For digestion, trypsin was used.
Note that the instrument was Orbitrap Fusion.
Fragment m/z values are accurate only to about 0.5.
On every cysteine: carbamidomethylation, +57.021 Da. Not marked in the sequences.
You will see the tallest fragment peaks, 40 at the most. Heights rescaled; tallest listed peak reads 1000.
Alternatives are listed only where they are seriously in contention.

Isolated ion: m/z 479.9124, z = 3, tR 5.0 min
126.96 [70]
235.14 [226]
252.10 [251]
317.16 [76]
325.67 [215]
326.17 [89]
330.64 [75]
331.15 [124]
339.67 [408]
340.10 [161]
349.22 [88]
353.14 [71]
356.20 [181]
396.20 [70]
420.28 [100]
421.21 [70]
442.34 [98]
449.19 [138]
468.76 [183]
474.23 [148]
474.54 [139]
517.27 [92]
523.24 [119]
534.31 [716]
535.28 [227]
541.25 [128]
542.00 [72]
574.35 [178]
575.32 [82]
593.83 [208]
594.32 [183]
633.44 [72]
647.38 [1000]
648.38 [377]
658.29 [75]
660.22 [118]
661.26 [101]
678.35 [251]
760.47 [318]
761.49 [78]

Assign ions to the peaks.
mz,ion
349.22,y_3
420.28,y_4
534.31,y_5
647.38,y_6
760.47,y_7
449.19,y_8 2+
593.83,y_11 2+
252.10,b_2
353.14,b_3
541.25,b_5
678.35,b_6
339.67,b_6 2+
517.27,y_5-NH3
235.14,b_2-NH3
523.24,b_5-H2O
330.64,b_6-H2O 2+
474.23,parent-H2O 3+
535.28,y_5 iso1
648.38,y_6 iso1
761.49,y_7 iso1

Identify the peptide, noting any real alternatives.
- NHTSTHIINASSR (near certain)

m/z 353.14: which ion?
m/z 353.14 is labelled b_3, which refers to the first 3 residues (NHT), charge 1+.